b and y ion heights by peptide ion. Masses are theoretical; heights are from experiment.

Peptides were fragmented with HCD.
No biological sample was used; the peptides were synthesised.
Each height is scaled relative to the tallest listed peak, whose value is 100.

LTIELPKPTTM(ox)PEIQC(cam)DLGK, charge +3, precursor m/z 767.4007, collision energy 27
147.113 <2%> <y1>
204.134 <7%> <y2>
215.139 <35%> <b2>
317.218 <8%> <y3>
328.223 <4%> <b3>
417.213 <2%> <y7²⁺>
432.245 <2%> <y4>
457.266 <35%> <b4>
530.261 <37%> <y9²⁺>
570.350 <10%> <b5>
592.276 <6%> <y5>
603.778 <5%> <y10²⁺>
621.344 <2%> <b11²⁺>
720.334 <13%> <y6>
734.392 <2%> <b13²⁺>
753.352 <22%> <y13²⁺>
817.400 <4%> <y14²⁺>
833.419 <15%> <y7>
865.926 <100%> <y15²⁺>
922.468 <34%> <y16²⁺>
962.461 <4%> <y8>
986.990 <34%> <y17²⁺>
1043.532 <31%> <y18²⁺>
1059.514 <54%> <y9>
1094.055 <5%> <y19²⁺>
1206.549 <1%> <y10>
1241.681 <8%> <b11>
1307.597 <1%> <y11>
1505.697 <8%> <y13>

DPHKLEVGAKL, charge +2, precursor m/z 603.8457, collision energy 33
132.102 <16%> <y1>
213.087 <6%> <b2>
260.197 <34%> <y2>
331.234 <4%> <y3>
350.146 <7%> <b3>
388.255 <6%> <y4>
487.324 <9%> <y5>
497.806 <72%> <y9²⁺>
538.298 <10%> <b10²⁺>
546.332 <100%> <y10²⁺>
616.366 <5%> <y6>
720.367 <3%> <b6>
729.451 <16%> <y7>
857.545 <21%> <y8>
947.495 <4%> <b9>
994.604 <6%> <y9>

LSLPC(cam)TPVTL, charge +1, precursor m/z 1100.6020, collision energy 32
201.123 <8%> <b2>
233.150 <28%> <y2>
314.207 <4%> <b3>
332.218 <4%> <y3>
411.260 <23%> <b4>
429.271 <100%> <y4>
530.318 <40%> <y5>
571.291 <5%> <b5>
672.339 <15%> <b6>
769.391 <25%> <b7>
787.402 <93%> <y7>
868.460 <4%> <b8>
900.486 <18%> <y8>
969.507 <2%> <b9>

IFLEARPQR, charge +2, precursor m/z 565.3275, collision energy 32
175.119 <62%> <y1>
261.160 <100%> <b2>
314.188 <75%> <y5²⁺>
374.244 <25%> <b3>
435.251 <25%> <y7²⁺>
508.785 <62%> <y8²⁺>
556.331 <38%> <y4>
756.411 <25%> <y6>
869.495 <25%> <y7>
955.536 <25%> <b8>

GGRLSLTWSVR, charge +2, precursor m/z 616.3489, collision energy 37
115.050 <10%> <b2>
175.119 <100%> <y1>
271.151 <34%> <b3>
274.187 <7%> <y2>
361.219 <9%> <y3>
471.267 <7%> <b5>
547.299 <19%> <y4>
584.352 <13%> <b6>
587.838 <35%> <y10²⁺>
648.346 <32%> <y5>
685.399 <23%> <b7>
761.430 <30%> <y6>
848.462 <72%> <y7>
871.478 <13%> <b8>
958.510 <25%> <b9>
961.547 <51%> <y8>
1057.579 <12%> <b10>

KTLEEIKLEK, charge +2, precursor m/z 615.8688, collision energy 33
147.113 <81%> <y1>
230.150 <23%> <b2>
276.155 <29%> <y2>
343.234 <13%> <b3>
389.239 <39%> <y3>
517.334 <35%> <y4>
630.419 <19%> <y5>
714.403 <29%> <b6>
759.461 <35%> <y6>
888.504 <61%> <y7>
955.582 <13%> <b8>
1001.588 <81%> <y8>
1084.625 <29%> <b9>
1102.635 <100%> <y9>

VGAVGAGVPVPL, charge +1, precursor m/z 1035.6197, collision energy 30
157.097 <2%> <b2>
228.134 <12%> <b3>
229.155 <100%> <y2>
327.203 <11%> <b4>
384.224 <20%> <b5>
425.276 <15%> <y4>
455.261 <10%> <b6>
512.283 <53%> <b7>
524.344 <2%> <y5>
611.351 <27%> <b8>
708.404 <13%> <b9>
709.424 <2%> <y8>
807.472 <6%> <b10>

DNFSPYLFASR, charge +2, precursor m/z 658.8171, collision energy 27
175.119 <1%> <y1>
230.077 <55%> <b2>
262.151 <3%> <y2>
333.188 <8%> <y3>
377.146 <26%> <b3>
427.232 <20%> <y7²⁺>
464.178 <12%> <b4>
470.748 <4%> <y8²⁺>
480.257 <13%> <y4>
593.341 <7%> <y5>
756.404 <6%> <y6>
853.457 <100%> <y7>
940.489 <42%> <y8>
1087.557 <13%> <y9>

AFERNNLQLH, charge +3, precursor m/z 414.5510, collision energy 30
156.077 <100%> <y1>
219.113 <8%> <b2>
269.161 <27%> <y2>
397.219 <7%> <y3>
447.749 <9%> <y7²⁺>
504.257 <11%> <b4>
510.303 <4%> <y4>
512.270 <46%> <y8²⁺>
585.804 <23%> <y9²⁺>
618.299 <3%> <b5>
732.342 <11%> <b6>

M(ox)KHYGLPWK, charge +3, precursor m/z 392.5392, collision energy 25
147.113 <18%> <y1>
207.102 <10%> <b3²⁺>
215.626 <31%> <y3²⁺>
276.138 <7%> <b2>
288.634 <3%> <b4²⁺>
317.144 <9%> <b5²⁺>
333.192 <14%> <y2>
373.686 <21%> <b6²⁺>
382.211 <11%> <y6²⁺>
413.197 <20%> <b3>
422.213 <12%> <b7²⁺>
430.245 <100%> <y3>
450.740 <9%> <y7²⁺>
514.787 <5%> <y8²⁺>
515.252 <8%> <b8²⁺>
543.329 <9%> <y4>
576.260 <1%> <b4>
600.350 <30%> <y5>
633.281 <10%> <b5>
746.365 <13%> <b6>
763.414 <9%> <y6>

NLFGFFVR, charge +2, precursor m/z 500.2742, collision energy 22
175.119 <1%> <y1>
228.134 <36%> <b2>
375.203 <16%> <b3>
386.711 <4%> <y6²⁺>
421.256 <4%> <y3>
432.224 <1%> <b4>
443.253 <3%> <y7²⁺>
568.324 <5%> <y4>
625.346 <43%> <y5>
772.414 <100%> <y6>

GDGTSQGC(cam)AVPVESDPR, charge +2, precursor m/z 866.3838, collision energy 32
175.119 <3%> <y1>
230.077 <1%> <b3>
272.172 <100%> <y2>
331.125 <3%> <b4>
474.231 <3%> <y4>
546.215 <1%> <b6>
603.273 <4%> <y5>
799.394 <68%> <y7>
834.305 <2%> <b9>
898.463 <8%> <y8>
933.373 <4%> <b10>
969.500 <10%> <y9>
1129.531 <6%> <y10>
1186.552 <18%> <y11>
1314.611 <3%> <y12>
1401.643 <3%> <y13>

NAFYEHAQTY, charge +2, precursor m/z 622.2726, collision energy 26
182.081 <47%> <y1>
186.087 <74%> <b2>
283.129 <63%> <y2>
333.156 <57%> <b3>
411.187 <3%> <y3>
417.182 <2%> <b7²⁺>
456.198 <1%> <y7²⁺>
481.212 <6%> <b8²⁺>
482.225 <1%> <y4>
496.219 <4%> <b4>
529.733 <8%> <y8²⁺>
531.736 <4%> <b9²⁺>
619.283 <19%> <y5>
625.262 <1%> <b5>
748.326 <21%> <y6>
762.321 <7%> <b6>
833.358 <17%> <b7>
911.389 <73%> <y7>
961.416 <47%> <b8>
1058.458 <100%> <y8>
1062.464 <15%> <b9>
1129.495 <7%> <y9>